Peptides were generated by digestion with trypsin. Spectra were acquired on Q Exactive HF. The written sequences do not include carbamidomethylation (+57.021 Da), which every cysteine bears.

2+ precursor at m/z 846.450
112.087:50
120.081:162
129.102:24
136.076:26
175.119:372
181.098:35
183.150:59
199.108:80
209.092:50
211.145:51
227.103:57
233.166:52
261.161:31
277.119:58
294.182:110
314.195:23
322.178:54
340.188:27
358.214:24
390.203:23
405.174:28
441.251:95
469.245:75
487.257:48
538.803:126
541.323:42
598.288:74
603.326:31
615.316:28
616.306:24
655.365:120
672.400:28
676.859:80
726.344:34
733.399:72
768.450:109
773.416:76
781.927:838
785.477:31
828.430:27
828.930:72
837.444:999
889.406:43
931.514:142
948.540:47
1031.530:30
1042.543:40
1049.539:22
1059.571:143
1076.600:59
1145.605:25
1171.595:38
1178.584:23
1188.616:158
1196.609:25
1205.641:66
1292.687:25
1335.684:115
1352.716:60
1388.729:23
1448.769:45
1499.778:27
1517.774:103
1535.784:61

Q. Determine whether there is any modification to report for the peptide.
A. No, nothing to report.

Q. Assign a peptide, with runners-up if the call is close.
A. EPLFEQYINNLRR
Confidence in the match: almost certain, 99%

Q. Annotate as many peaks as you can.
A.
ion	m/z
precursor-18^2	837.444
y12^2	781.927
y1	175.119
imm F	120.081
y9-17	1188.616
y8-17	1059.571
y7-17	931.514
y8^2	538.803
y5-17	655.365
y10-17	1335.684
y6-17	768.450
b12	1517.774
a2	199.108
y10^2	676.859
y12-17^2	773.416
b4-18	469.245
b5-18	598.288
y11^2	733.399
y9	1205.641
y10	1352.716
int PL-28	183.150
y8	1076.600
int FE	277.119
b2	227.103
b3-18	322.178
int LF-28	233.166
int PL	211.145
b2-18	209.092
imm R-17	112.087
b4	487.257
y7	948.540
y11-17	1448.769
b7-18	889.406
y4-17	541.323
b6-18	726.344
y6	785.477
int LF	261.161
y9^2	603.326
int PLFEQ	615.316
b3	340.188
b12-18	1499.778
imm Y	136.076
int PLF	358.214
b5	616.306
y2-17	314.195
int LFE	390.203

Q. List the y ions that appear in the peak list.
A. y1, y6, y7, y8, y9, y10, y11 and y12.

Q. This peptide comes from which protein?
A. Keratin, type II cytoskeletal 5 (KRT5, P13647), residues 216 to 228 (shared; other genes: 3).

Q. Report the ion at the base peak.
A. m/z 837.444, ion precursor-18^2, the whole peptide after loss of water.